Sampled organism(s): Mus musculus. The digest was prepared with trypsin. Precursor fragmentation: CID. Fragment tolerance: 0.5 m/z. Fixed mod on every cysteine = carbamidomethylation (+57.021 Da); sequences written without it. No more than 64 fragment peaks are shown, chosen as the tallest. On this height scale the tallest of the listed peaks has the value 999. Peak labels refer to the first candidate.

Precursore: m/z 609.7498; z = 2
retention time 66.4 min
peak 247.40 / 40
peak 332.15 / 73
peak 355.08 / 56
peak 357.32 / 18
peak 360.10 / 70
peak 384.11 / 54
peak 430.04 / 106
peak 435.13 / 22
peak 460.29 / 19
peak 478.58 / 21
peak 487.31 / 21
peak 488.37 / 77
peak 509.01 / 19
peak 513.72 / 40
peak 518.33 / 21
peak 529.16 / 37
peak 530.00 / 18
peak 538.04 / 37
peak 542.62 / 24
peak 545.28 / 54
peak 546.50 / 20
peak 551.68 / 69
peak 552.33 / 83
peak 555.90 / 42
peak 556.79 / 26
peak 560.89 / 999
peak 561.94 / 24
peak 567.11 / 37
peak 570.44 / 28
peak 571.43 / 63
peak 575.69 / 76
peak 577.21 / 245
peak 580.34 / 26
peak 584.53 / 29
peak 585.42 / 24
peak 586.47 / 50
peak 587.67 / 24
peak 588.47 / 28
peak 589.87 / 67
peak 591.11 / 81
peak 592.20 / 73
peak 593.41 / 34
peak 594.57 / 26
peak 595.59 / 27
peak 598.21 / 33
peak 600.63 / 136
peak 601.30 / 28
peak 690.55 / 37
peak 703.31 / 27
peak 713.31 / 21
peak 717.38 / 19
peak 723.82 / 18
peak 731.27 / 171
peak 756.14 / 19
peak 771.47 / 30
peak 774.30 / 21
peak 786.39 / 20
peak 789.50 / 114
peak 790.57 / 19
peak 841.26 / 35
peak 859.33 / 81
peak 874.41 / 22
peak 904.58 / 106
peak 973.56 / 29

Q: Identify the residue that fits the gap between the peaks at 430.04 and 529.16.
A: Taking the difference yields 99.12, in agreement with valine (V), residue mass 99.07.

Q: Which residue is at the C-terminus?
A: Glutamate, written E.

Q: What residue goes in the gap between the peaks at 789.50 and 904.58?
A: Observed difference: 115.08. Matching residue: aspartate (D). Residue mass: 115.03.

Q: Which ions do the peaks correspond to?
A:
430.04 y3
529.16 y4
731.27 y6
859.33 y7
488.37 b4
690.55 b6
789.50 b7
904.58 b8
332.15 y3-H3PO4
518.33 y5-H3PO4
598.21 y5-H2O
713.31 y6-H2O
841.26 y7-H2O
874.41 y8-H3PO4
771.47 b7-H2O
973.56 b9-H3PO4
560.89 p-H3PO4²⁺
600.63 p-H2O²⁺
790.57 b7 isotope

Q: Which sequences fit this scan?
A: VFLQDSVDS[+79.9663]E
P(correct): 0.99

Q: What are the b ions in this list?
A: b4, b6, b7 and b8.

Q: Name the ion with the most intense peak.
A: m/z 560.89 represents p-H3PO4²⁺, namely the whole peptide after loss of phosphoric acid.

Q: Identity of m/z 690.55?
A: The peak at m/z 690.55 is assigned to b6, which represents the first 6 residues (VFLQDS), charge 1+.

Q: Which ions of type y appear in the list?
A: y3, y4, y6 and y7.